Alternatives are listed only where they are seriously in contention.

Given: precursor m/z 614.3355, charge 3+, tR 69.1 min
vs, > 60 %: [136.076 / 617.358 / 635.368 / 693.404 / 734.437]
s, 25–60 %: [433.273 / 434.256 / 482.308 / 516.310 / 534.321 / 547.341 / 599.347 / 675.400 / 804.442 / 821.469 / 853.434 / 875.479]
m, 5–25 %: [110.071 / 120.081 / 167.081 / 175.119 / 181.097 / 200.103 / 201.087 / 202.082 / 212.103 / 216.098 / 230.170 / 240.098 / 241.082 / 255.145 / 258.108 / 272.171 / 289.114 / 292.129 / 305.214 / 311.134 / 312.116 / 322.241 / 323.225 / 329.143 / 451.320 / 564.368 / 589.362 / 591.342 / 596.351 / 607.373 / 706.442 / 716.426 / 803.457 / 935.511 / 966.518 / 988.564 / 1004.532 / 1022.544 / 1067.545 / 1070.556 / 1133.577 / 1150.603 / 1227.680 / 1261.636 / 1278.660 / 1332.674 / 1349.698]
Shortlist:
* (tmtpro)-ELQEALC(cam)PNPLPR (high)
Mods: a TMTpro tag on the N-terminus and carbamidomethylation on C7 | Molecular formula: C74[13C]7H134N20[15N]2O24S | Bond coverage: 11 of 12 | Protein: Huntingtin-associated protein 1 (Hap1, P54256) | Protein positions: 127-139 | Species: Rattus norvegicus | Neutral mass: 1839.985 Da
Peak labels:
693.40: y6
804.44: b4
675.40: b3
875.48: b5
853.43: y7
547.34: b2
434.26: b1
482.31: y4
966.52: y8
272.17: y2
305.21: whole tag
255.15: y2-17
988.56: b6
311.13: internal-QEA-18
596.35: y5
329.14: internal-QEA
175.12: y1

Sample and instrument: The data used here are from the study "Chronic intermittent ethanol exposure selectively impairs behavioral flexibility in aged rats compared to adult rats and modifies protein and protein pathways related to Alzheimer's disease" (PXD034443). organism=Rattus norvegicus. The sample: material: hippocampus; time: aged (70 weeks old at start); tmt mix: ethanol gavage and water gavage rats; fraction: 22. The proteins underwent trypsin digestion. Measured on Q Exactive HF.